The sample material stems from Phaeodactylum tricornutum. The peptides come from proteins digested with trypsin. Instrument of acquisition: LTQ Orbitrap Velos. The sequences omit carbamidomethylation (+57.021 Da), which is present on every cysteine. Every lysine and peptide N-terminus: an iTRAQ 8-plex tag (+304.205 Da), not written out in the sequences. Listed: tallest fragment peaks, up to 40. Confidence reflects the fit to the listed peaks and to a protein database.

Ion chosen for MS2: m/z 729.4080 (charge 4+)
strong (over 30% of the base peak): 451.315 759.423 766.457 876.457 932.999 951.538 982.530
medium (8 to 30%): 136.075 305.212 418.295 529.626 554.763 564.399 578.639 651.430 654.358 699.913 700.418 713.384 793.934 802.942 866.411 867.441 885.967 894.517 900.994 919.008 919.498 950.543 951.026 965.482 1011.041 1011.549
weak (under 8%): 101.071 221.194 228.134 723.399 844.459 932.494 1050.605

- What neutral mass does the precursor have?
  Multiplying (m/z − 1.00728) by 4 gives a neutral mass of 2913.603 Da.

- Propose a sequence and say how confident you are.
  LM(+15.99)DLGGRPFPLSM(+15.99)IVGQDSIK [very high, 99%]

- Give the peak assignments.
    101.071 imm(Q)
  228.134 int. LGG
  305.212 intact tag
  418.295 b(1)
  451.315 y(1)
  564.399 y(2)
  651.430 y(3)
  654.358 b(9)++
  759.423 b(11)++
  766.457 y(4)
  793.934 b(12)-H2O++
  802.942 b(12)++
  876.457 b(13)++
  894.517 y(5)
  932.999 b(14)++
  951.538 y(6)
  982.530 b(15)++
  1011.041 b(16)++
  1011.549 b(16)++ isotope
  1050.605 y(7)

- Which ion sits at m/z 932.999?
  The peak at m/z 932.999 belongs to b(14)++, i.e. the first 14 residues (LMDLGGRPFPLSMI), charge 2+.

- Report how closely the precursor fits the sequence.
  The m/z should be 729.4052 in theory, so the error is +3.8 ppm.